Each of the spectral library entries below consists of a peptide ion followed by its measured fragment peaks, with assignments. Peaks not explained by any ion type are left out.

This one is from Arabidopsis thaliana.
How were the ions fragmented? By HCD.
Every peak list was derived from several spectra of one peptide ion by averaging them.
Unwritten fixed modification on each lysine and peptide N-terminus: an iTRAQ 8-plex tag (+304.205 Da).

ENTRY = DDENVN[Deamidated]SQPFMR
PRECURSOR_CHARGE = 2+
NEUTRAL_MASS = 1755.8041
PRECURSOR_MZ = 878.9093
Mass                Relative intensity  Annotation
158.092             8                   y1-NH3
175.119             34                  y1
216.097             7                   internal SQ
217.133             22                  internal PF-CO
245.128             26                  internal PF
246.127             5                   internal PF isotope
251.122             4                   internal FM-CO
279.117             3                   internal FM
289.133             19                  y2-NH3
306.158             6                   y2
376.168             9                   internal PFM
420.236             35                  b1
436.201             9                   y3-NH3
533.254             43                  y4-NH3
535.263             38                  b2
550.281             29                  y4
636.307             5                   a3
661.312             4                   y5-NH3
664.305             12                  b3
678.338             4                   y5
747.365             3                   y6-H2O
748.355             3                   y6-NH3
750.353             4                   a4
765.371             100                 y6
778.347             30                  b4
863.372             5                   y7-NH3
979.461             4                   y8
992.447             6                   b6
1093.508            4                   y9
1222.560            5                   y10
Confidence: confident

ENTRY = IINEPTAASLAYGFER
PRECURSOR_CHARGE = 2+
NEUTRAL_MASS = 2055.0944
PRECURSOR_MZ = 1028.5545
Mass                Relative intensity  Annotation
175.118             46                  y1
270.143             13                  internal PTA
305.209             20                  tag ion
341.182             19                  internal PTAA
390.299             26                  a1
418.292             100                 b1
508.249             17                  y4
531.377             19                  b2
645.419             24                  b3
671.307             15                  y5
742.347             17                  y6
774.461             21                  b4
855.427             14                  y7
942.467             14                  y8
1013.491            12                  y9
1282.638            44                  y12
Confidence: confident

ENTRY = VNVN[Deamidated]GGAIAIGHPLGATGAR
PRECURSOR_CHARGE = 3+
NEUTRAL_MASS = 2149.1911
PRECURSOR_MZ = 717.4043
Mass                Relative intensity  Annotation
110.071             100                 imm H
158.092             7                   y1-NH3
167.092             14                  internal GH-CO
175.118             23                  y1
183.148             15                  internal PL-CO
195.087             12                  internal GH
211.143             7                   internal PL
235.118             5                   internal HP
268.165             10                  internal PLG
286.150             6                   y3-NH3
301.113             6                   internal N[Deamidated]GGA
305.209             10                  tag ion
339.201             7                   internal PLGA
376.280             5                   a1
387.194             5                   y4-NH3
404.277             29                  b1
518.319             28                  b2
532.282             17                  y6
617.387             17                  b3
645.368             12                  y7
724.408             6                   y8-H2O
725.391             9                   y8-NH3
732.414             13                  b4
742.419             64                  y8
846.456             14                  b6
889.496             8                   a7
917.496             25                  b7
936.499             17                  y10
1049.571            5                   y11
Confidence: confident

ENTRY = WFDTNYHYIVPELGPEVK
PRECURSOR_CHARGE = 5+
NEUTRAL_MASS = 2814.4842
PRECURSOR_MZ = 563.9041
Mass                Relative intensity  Annotation
110.071             100                 imm H
136.076             62                  imm Y
159.092             55                  imm W
284.124             25                  internal GPE
305.212             11                  tag ion
326.174             10                  internal VPE
451.315             100                 y1
491.291             20                  b1
550.384             39                  y2
634.805             53                  b7++
679.426             11                  y3
716.338             31                  b8++
753.388             16                  b3
968.479             22                  b5
1131.537            35                  b6
Confidence: confident

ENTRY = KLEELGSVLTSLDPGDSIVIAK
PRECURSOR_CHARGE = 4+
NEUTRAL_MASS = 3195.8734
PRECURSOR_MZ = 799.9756
Mass                Relative intensity  Annotation
155.081             16                  internal PG
213.086             9                   internal DP
270.106             54                  internal DPG
305.203             8                   tag ion
357.135             26                  internal PGDS
369.250             10                  b1++
451.308             45                  y1
490.317             23                  b3++
522.348             57                  y2
554.835             49                  b4++
611.381             23                  b5++
635.435             30                  y3
639.887             44                  b6++
674.395             85                  b7-H2O++
683.402             100                 b7++
723.930             54                  b8-H2O++
732.938             50                  b8++
734.493             39                  y4
737.510             10                  b1
789.477             19                  b9++
831.000             11                  b10-H2O++
Confidence: confident